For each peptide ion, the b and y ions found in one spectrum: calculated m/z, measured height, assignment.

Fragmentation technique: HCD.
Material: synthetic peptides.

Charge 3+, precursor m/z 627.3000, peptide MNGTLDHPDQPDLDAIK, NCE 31
[147.1128,100][y1+]  [166.1206,1][y3++]  [246.0907,21][b2+]  [260.1969,9][y2+]  [303.1122,14][b3+]  [331.2340,9][y3+]  [386.2160,17][y7++]  [433.6949,2][b8++]
[446.2609,20][y4+]  [450.2453,2][y8++]  [556.2852,10][y10++]  [559.3450,9][y5+]  [603.7640,8][b11++]  [682.3281,13][y12++]  [738.8701,1][y13++]  [769.3298,11][b7+]
[771.4247,17][y7+]  [775.3330,1][b14++]  [817.9047,15][y15++]  [867.3936,16][b16++]  [874.9261,7][y16++]  [899.4833,4][y8+]  [1109.4680,1][b10+]  [1111.5630,13][y10+]

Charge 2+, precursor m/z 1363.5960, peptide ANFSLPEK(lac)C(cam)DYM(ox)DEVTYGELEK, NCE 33
[147.1128,17][y1+]  [186.0873,100][b2+]  [276.1554,18][y2+]  [333.1557,22][b3+]  [389.2395,31][y3+]  [420.1878,15][b4+]  [518.2820,9][y4+]  [575.3035,56][y5+]
[738.3668,36][y6+]  [839.4146,37][y7+]  [894.8582,10][b14++]  [1182.5525,19][y10+]

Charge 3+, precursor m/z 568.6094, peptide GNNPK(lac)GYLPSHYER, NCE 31
[172.0717,56][b2+]  [175.1190,61][y1+]  [234.1161,2][y3++]  [286.1146,16][b3+]  [302.6455,7][y4++]  [304.1616,11][y2+]  [394.6879,45][y6++]  [402.1878,10][b7++]
[451.2299,13][y7++]  [507.2562,36][b9++]  [532.7616,12][y8++]  [561.2723,54][y9++]  [604.2838,2][y4+]  [640.3049,2][b6+]  [661.3304,23][y10++]  [691.3158,26][y5+]
[700.8333,7][b12++]  [709.8568,39][y11++]  [766.8782,7][y12++]  [788.3686,100][y6+]  [901.4526,21][y7+]  [1064.5160,8][y8+]  [1121.5375,14][y9+]  [1321.6536,11][y10+]

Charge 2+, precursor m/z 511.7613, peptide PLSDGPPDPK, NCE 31
[147.1128,47][y1+]  [211.1441,14][b2+]  [244.1656,100][y2+]  [298.1761,20][b3+]  [359.1925,9][y3+]  [413.2031,6][b4+]  [470.2245,10][b5+]  [553.2980,6][y5+]
[610.3195,8][y6+]  [725.3464,4][y7+]  [779.3570,7][b8+]  [812.3785,12][y8+]  [925.4625,1][y9+]

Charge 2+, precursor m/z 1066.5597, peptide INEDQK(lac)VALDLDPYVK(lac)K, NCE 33
[147.1128,17][y1+]  [228.1343,15][b2+]  [347.2289,50][y2+]  [357.1768,9][b3+]  [446.2973,20][y3+]  [472.2038,9][b4+]  [600.2624,8][b5+]  [706.4134,100][y5+]
[800.3785,11][b6+]  [821.4404,7][y6+]  [899.4469,8][b7+]  [934.5244,11][y7+]  [1049.5514,17][y8+]  [1162.6354,18][y9+]  [1233.6725,48][y10+]  [1332.7410,29][y11+]
[1532.8571,10][y12+]

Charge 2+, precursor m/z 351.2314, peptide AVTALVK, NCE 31
[147.1128,17][y1+]  [171.1128,35][b2+]  [246.1812,17][y2+]  [266.1787,3][y5++]  [272.1605,4][b3+]  [315.7129,2][y6++]  [343.1976,1][b4+]  [359.2653,10][y3+]
[430.3024,10][y4+]  [456.2816,1][b5+]  [531.3501,100][y5+]  [555.3501,1][b6+]  [630.4185,7][y6+]

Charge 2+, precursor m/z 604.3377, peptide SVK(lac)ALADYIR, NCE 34
[175.1190,25][y1+]  [187.1077,13][b2+]  [288.2030,8][y2+]  [387.2238,25][b3+]  [451.2664,29][y3+]  [458.2609,9][b4+]  [511.2875,4][y8++]  [566.2933,12][y4+]
[637.3304,40][y5+]  [750.4145,62][y6+]  [821.4516,100][y7+]  [1021.5677,68][y8+]